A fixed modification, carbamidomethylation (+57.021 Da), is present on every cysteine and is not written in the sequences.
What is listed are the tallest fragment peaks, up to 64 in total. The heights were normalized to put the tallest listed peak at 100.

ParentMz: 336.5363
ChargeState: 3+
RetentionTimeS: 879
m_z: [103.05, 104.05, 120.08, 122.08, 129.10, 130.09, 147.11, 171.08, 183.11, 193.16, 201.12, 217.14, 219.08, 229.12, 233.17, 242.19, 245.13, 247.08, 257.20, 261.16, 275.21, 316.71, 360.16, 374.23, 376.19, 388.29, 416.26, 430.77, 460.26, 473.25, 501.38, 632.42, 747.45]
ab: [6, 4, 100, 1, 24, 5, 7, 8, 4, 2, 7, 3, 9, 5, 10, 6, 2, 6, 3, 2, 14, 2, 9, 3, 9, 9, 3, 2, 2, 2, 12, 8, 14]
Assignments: 147.11 [y1 +K], 275.21 [y2 +K], 388.29 [y3 +I], 501.38 [y4 +L], 632.42 [y5 +M], 316.71 [y5 2+], 747.45 [y6 +D], 374.23 [y6 2+], 430.77 [y7 2+ +L], 261.16 [b2 +FL], 376.19 [b3 +D], 129.10 [y1-H2O], 130.09 [y1-NH3], 257.20 [y2-H2O], 233.17 [a2], 201.12 [internal LD-CO], 217.14 [internal ML-CO], 219.08 [internal DM-CO], 229.12 [internal LD], 242.19 [internal IK], 245.13 [internal ML], 247.08 [internal DM], 360.16 [internal LDM], 473.25 [internal LDML], 104.05 [imm(M)], 120.08 [imm(F)]
Peptide candidates:
#1 FLDMLIKK | high
Chemical formula: C48H82N10O11S | Theoretical neutral mass: 1006.5885 Da | Precursor mass error: -1.4 ppm | From protein: Apolipoprotein B-100 (APOB, P04114) | Residues: 2419-2426 | Species: Homo sapiens | Observed mass: 1006.587 Da | Stretches of unproven order: none

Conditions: The sample originates from Homo sapiens. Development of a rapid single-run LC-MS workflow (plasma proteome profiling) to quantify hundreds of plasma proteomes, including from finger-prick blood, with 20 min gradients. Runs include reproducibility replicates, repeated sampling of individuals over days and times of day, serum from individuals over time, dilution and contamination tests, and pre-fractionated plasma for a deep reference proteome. The proteins had been digested by trypsin. MS/MS fragmentation: HCD.